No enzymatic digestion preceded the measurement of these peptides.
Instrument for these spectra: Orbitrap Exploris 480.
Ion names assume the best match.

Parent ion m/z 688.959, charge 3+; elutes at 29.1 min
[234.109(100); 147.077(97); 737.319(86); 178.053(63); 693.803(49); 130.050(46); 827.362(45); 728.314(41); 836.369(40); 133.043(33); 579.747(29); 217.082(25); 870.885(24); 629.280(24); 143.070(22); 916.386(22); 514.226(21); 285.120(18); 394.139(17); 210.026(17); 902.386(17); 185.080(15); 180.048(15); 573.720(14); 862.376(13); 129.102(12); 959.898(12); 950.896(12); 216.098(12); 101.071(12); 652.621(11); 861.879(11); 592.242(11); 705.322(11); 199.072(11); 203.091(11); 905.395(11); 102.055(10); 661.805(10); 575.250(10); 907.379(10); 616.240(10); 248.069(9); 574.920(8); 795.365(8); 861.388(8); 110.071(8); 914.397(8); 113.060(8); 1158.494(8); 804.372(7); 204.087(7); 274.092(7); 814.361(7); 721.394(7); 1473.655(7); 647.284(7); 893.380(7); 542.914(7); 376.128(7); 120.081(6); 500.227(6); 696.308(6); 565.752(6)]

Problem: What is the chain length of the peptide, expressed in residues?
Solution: A total of 17 residues.

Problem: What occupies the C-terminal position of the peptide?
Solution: Glutamine, i.e. Q.

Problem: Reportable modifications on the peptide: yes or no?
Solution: Yes, the peptide bears oxidation on M3, carbamidomethylation on C6 and carbamidomethylation on C15.

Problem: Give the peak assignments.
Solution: {"147.077": "y1", "234.109": "y2", "394.139": "y3", "592.242": "y5", "907.379": "y8", "514.226": "b8²⁺", "1158.494": "b9", "579.747": "b9²⁺", "629.280": "b10²⁺", "693.803": "b11²⁺", "737.319": "b12²⁺", "836.369": "b14²⁺", "916.386": "b15²⁺", "959.898": "b16²⁺", "130.050": "y1-NH3", "216.098": "y2-H2O", "217.082": "y2-NH3", "376.128": "y3-H2O", "728.314": "b12-H2O²⁺", "827.362": "b14-H2O²⁺", "950.896": "b16-H2O²⁺", "248.069": "internal C[Carbamidomethyl]S", "101.071": "imm. Q", "102.055": "imm. E", "110.071": "imm. H", "133.043": "imm. C(cam)"}

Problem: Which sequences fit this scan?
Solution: SRM[Oxidation]PIC[Carbamidomethyl]EHMVESPTC[Carbamidomethyl]SQ
How sure: 95%

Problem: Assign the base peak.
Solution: Ion y2 is the peak at m/z 234.109: the last 2 residues (SQ), charge 1+.

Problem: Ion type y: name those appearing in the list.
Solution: y1, y2, y3, y5 and y8.